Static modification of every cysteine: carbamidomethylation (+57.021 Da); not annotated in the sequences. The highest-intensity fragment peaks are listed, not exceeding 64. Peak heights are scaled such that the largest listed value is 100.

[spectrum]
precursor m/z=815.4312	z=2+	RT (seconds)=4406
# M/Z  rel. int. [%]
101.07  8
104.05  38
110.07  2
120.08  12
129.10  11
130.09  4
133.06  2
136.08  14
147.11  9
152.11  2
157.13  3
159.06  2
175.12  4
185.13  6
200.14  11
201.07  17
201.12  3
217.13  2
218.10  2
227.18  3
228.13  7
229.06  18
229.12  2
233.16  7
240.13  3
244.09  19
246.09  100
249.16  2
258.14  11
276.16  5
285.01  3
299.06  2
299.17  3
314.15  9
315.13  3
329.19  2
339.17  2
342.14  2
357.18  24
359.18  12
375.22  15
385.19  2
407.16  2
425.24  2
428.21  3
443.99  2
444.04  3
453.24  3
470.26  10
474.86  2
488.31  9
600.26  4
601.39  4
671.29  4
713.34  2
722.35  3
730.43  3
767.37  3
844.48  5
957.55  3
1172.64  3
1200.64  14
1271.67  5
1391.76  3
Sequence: MNIADQINELLVEK
Estimated probability: 99%
Mods: none; Elemental formula: C70H120N18O24S; Explained intensity: 75%; Bonds covered: 11 of 13; Neutral mass: 1628.848 Da
Ion assignments: {"246.09": "b2", "104.05": "imm M", "357.18": "internal DQI", "244.09": "internal DQ", "229.06": "b2-NH3", "375.22": "y3", "1200.64": "y10", "359.18": "b3", "258.14": "y2-H2O", "129.10": "y1-H2O", "200.14": "internal NI-CO", "470.26": "internal INEL", "488.31": "y4", "147.11": "y1", "101.07": "imm Q", "228.13": "internal NI", "185.13": "internal IA", "844.48": "y7", "276.16": "y2", "1271.67": "y11", "601.39": "y5", "130.09": "y1-NH3", "315.13": "internal ADQ", "957.55": "y8", "157.13": "internal IA-CO", "299.17": "internal NIA", "428.21": "internal IADQ", "201.12": "internal VE-CO", "730.43": "y6", "227.18": "internal LL", "342.14": "b3-NH3", "218.10": "a2", "229.12": "internal VE"}

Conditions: Conditions of this sample: material: cell pellet. The digest was prepared with trypsin. The instrument used was Q Exactive.